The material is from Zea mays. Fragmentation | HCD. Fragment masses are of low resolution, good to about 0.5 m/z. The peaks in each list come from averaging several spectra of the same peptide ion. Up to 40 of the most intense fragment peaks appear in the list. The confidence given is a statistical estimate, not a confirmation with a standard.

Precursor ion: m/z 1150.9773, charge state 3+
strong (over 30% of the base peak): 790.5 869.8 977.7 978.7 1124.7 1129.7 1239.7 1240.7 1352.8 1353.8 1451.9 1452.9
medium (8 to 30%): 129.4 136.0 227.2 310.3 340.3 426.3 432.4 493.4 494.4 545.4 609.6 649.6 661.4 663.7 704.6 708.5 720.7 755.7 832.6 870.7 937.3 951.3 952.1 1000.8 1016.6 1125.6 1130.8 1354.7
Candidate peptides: {"PSIKPGPLPELPVLALDYVVLDFPTAYIDGLK": "secure, 99%"}
Mods: none | Monoisotopic mass: 3449.9102 Da | Explained intensity: 75% | Backbone bonds with an ion: 16 of 31
Matched peaks: 432.4 (y4), 545.4 (y5 +I), 708.5 (y6 +Y), 977.7 (y9 +PTA), 1124.7 (y10 +F), 1239.7 (y11 +D), 1352.8 (y12 +L), 1451.9 (y13 +V), 426.3 (b4), 790.5 (b8), 1016.6 (b10 +PE), 1129.7 (b11 +L), 663.7 (b13^2 +PV), 755.7 (b15^2 +LA), 869.8 (b17^2 +LD), 951.3 (b18^2 +Y), 1000.8 (b19^2 +V), 649.6 (a7), 978.7 (y9 M+1), 1125.6 (y10 M+1), 1130.8 (b11 M+1), 1240.7 (y11 M+1), 1353.8 (y12 M+1), 1452.9 (y13 M+1)